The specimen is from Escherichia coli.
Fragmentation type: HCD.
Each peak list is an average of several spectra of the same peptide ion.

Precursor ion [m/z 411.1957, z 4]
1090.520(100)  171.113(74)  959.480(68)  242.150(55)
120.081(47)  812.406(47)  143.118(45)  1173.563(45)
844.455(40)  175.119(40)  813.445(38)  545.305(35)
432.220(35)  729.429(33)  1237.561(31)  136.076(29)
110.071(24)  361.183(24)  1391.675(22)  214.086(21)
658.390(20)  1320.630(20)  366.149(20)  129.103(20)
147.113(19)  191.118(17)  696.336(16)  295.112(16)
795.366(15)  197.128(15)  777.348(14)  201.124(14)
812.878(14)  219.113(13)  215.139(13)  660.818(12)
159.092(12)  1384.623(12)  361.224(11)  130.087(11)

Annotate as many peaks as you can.
175.12 y1 +R | 361.18 y3 +GE | 432.22 y4 +A | 545.31 y5 +L | 658.39 y6 +L | 729.43 y7 +A | 844.46 y8 +D | 959.48 y9 +D | 171.11 b2 +AV | 242.15 b3 +A | 777.35 y14-NH3^2 | 143.12 a2 | 191.12 internal AF-CO | 219.11 internal AF | 295.11 internal FM[Oxidation] | 366.15 internal AFM[Oxidation] | 120.08 imm. F

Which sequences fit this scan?
AVAFM[Oxidation]M[Oxidation]DDALLAGER [99%]

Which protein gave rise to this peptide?
Glutamate/aspartate import solute-binding protein (gltI, P37902), residues 199 to 213.

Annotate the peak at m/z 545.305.
It is y5 at m/z 545.305: the last 5 residues (LAGER), charge 1+.